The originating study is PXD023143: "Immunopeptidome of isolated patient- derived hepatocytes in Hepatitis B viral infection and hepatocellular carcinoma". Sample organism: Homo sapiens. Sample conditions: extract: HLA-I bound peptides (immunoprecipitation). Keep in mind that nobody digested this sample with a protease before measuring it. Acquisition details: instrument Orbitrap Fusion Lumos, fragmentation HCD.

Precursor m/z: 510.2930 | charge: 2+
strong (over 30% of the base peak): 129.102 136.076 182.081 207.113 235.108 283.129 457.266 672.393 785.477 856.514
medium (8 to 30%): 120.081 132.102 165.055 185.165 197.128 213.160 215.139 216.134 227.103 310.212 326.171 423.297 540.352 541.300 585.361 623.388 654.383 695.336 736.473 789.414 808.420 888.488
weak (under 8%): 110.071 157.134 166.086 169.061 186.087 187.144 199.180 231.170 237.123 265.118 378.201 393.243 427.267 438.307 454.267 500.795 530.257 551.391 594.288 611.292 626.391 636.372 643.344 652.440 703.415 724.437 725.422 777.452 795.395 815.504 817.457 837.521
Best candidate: YAISKPEVL, almost certain
Chemical formula: C48H78N10O14
Mass error: +1.5 ppm
Intensity explained: 55%
Backbone bonds with an ion: 7 of 8
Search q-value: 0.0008
Protein match: Zinc finger protein 746 (ZNF746, Q6NUN9)
Position in protein: 137-145
Organism: Homo sapiens
Observed mass: 1018.571 Da
Assigned peaks: y1 132.102 | y2 231.170 | y4 457.266 | y5 585.361 | y6 672.393 | y7 785.477 | y7^2 393.243 | y8 856.514 | b2 235.108 | b7 789.414 | b8 888.488 | y2-H2O 213.160 | y6-H2O 654.383 | b6-NH3 643.344 | a2 207.113 | int SK 216.134 | int PE 227.103 | int PEV 326.171 | int KPEV 454.267 | immonium Y 136.076